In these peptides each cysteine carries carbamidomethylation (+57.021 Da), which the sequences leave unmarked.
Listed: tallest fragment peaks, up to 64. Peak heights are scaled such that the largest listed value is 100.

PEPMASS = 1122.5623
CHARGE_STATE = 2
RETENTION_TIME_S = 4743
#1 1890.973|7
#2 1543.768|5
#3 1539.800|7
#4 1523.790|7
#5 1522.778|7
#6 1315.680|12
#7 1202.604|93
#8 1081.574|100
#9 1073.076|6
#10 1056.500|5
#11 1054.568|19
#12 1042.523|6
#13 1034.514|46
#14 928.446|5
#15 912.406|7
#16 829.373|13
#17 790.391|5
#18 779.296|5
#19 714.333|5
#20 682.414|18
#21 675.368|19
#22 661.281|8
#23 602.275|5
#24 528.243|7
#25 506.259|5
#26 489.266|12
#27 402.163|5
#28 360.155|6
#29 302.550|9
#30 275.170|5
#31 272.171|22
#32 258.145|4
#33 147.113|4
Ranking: {"ISQASDVNNLPAPFDSVDVQK": "99%"}
Calculated monoisotopic mass: 2243.1070 Da | Precursor error: +1.4 ppm | Explained intensity: 51% | Bond coverage: 10 of 20 | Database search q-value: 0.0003 | Species: Cajanus cajan | Residues the ladder does not order: I1-D6, P11-A12, P13-F14, S16-V17, D18-V19
Annotation:
147.113 y1
258.145 y2-NH3
275.170 y2
360.155 internal PFD
402.163 internal QASD
489.266 y4
528.243 internal PAPFD
602.275 b6
661.281 internal PFDSVD
675.368 y6
790.391 y7
912.406 b9-NH3
1034.514 y9
1042.523 b10
1202.604 y11
1315.680 y12
1543.768 y14

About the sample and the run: The sample is from Cajanus cajan. Recorded for this sample: material: leaf. Protease used: trypsin. MS used: Q Exactive HF.